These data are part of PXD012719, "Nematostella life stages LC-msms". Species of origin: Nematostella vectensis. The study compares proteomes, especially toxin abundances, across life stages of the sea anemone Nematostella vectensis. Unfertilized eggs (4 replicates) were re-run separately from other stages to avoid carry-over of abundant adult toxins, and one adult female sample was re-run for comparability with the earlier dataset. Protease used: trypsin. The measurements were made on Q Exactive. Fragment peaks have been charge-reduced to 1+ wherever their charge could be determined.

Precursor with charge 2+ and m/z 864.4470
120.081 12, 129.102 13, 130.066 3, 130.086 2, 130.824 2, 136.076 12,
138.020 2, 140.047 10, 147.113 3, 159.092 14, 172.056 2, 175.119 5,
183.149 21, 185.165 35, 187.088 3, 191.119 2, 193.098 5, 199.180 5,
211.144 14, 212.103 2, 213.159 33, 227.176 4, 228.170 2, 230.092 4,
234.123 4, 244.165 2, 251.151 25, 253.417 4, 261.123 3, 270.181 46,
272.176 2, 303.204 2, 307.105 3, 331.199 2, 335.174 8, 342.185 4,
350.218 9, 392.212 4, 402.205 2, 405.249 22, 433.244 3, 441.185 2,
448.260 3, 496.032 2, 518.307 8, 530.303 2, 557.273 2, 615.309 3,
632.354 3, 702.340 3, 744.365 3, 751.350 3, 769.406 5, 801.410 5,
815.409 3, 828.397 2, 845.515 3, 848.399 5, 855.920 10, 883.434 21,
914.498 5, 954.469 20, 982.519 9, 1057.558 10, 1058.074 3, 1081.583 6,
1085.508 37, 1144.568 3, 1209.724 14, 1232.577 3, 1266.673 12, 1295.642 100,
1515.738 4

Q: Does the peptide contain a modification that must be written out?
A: Modifications to report: none.

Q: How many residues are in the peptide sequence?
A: Residue count: 16.

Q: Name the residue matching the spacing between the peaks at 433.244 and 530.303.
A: The spacing comes out at 97.059. That corresponds to proline (P), residue mass 97.053.

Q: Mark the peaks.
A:
147.11 y1
335.17 y3
448.26 y4
883.43 y8
954.47 y9
1085.51 y10
1295.64 y12
1515.74 y14
213.16 b2
270.18 b3
433.24 b4
530.30 b5
129.10 y1-H2O
130.09 y1-NH3
261.12 y2-NH3
185.17 a2
405.25 a4
855.92 prec-NH3^2
183.15 int(PI-CO)
211.14 int(PI)
342.19 int(PIM)
557.27 int(PIMAGS)
136.08 Imm-Y

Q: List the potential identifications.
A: IVGYPIMAGSQYIGMK [firm]